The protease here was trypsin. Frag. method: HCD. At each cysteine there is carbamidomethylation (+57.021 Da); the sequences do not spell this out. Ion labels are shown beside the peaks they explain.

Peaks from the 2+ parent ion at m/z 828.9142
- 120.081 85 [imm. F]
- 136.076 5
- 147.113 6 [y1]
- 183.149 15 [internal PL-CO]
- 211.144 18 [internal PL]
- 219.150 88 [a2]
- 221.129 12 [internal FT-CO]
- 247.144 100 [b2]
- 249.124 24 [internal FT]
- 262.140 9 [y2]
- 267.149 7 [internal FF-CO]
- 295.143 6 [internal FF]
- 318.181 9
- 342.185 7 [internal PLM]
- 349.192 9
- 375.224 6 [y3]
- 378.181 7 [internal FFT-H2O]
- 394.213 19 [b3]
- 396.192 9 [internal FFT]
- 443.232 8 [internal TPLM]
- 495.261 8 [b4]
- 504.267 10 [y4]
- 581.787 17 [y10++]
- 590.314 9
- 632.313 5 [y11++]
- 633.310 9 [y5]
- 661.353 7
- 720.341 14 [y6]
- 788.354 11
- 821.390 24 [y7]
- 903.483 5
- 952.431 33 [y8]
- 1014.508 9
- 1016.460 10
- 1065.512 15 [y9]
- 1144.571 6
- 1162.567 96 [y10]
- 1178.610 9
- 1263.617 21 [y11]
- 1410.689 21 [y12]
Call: VFFTPLMTSEELDK (prob. 0.99)
Modified residues: none
Molecular formula: C76H117N15O24S
Calculated mass: 1655.8117 Da
Mass error: +1.3 ppm
Share of listed intensity explained: 88%
Cleavages seen: 12 of 13
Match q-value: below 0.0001
Observed mass: 1655.814 Da